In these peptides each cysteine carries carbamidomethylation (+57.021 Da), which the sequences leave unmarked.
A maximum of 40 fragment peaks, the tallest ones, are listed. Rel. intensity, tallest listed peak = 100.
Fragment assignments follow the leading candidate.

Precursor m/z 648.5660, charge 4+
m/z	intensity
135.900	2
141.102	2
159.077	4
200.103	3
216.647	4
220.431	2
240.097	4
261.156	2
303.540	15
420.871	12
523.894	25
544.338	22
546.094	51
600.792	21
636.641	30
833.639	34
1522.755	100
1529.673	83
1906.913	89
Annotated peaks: 1522.755 [y15] | 1906.913 [y19] | 600.792 [y12++] | 159.077 [b2] | 200.103 [int(AQ)]
Possible sequences:
- ASAQQQAPAESPPKPSTSGHGTDVSR	low
Precursor neutral mass: 2590.235 Da

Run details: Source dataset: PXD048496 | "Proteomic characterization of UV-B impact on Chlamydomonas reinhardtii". The sample derives from Chlamydomonas reinhardtii. Recorded for this sample: material: cells, membrane-enriched pellet; treatment: control (UV-B blocked); time: 16 h; medium: High Salt Medium. Digestion enzyme: trypsin. Instrument used: Q Exactive HF.